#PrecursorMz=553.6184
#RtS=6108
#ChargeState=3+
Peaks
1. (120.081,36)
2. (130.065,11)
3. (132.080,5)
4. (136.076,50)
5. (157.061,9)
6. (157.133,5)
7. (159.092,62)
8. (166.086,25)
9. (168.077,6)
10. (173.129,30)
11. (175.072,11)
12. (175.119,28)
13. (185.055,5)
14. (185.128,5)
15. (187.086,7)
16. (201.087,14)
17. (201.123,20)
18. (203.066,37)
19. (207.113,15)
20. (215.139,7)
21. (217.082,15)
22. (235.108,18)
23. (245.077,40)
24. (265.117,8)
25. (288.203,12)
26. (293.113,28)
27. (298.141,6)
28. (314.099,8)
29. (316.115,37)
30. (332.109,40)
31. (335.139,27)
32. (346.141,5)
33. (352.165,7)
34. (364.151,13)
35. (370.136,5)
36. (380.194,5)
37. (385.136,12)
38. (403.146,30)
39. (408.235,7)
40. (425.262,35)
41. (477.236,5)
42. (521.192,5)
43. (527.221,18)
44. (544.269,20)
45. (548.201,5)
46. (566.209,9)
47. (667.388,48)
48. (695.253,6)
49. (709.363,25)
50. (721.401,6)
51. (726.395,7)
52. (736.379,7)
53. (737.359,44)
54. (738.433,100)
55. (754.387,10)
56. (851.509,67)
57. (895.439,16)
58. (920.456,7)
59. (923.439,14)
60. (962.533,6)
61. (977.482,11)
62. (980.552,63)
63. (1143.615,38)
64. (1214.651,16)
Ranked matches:
1. ISDEAYEIALEHIR | 99%
Modified residues: none | Molecular formula: C73H115N19O25 | Theoretical neutral mass: 1657.8312 Da | Error: +1.3 ppm | Intensity explained: 67% | Backbone bonds with an ion: 10 of 13 | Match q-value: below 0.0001 | Measured neutral mass: 1657.833 Da
Ion assignments:
175.119 → y1
288.203 → y2
425.262 → y3
667.388 → y5
738.433 → y6
851.509 → y7
980.552 → y8
1143.615 → y9
1214.651 → y10
201.123 → b2
408.235 → y3-17
721.401 → y6-17
962.533 → y8-18
298.141 → b3-18
173.129 → a2
157.133 → int. IA-28
175.072 → int. SD-28
185.055 → int. SD-18
185.128 → int. IA
201.087 → int. EA
203.066 → int. SD
207.113 → int. AY-28
217.082 → int. DE-28
235.108 → int. AY
245.077 → int. DE
265.117 → int. YE-28
293.113 → int. YE
314.099 → int. SDE-18
316.115 → int. DEA
332.109 → int. SDE
346.141 → int. EAY-18
364.151 → int. EAY
380.194 → int. LEH
403.146 → int. SDEA
477.236 → int. AYEI
136.076 → imm(Y)

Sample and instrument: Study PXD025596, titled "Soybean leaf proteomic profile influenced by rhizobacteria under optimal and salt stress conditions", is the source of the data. The sample was obtained from Glycine max. Experimental condition: material: leaf; setting: growth chamber, vermiculite; time: 28 days after planting. The enzyme used for digestion was trypsin. Data acquired on Q Exactive HF.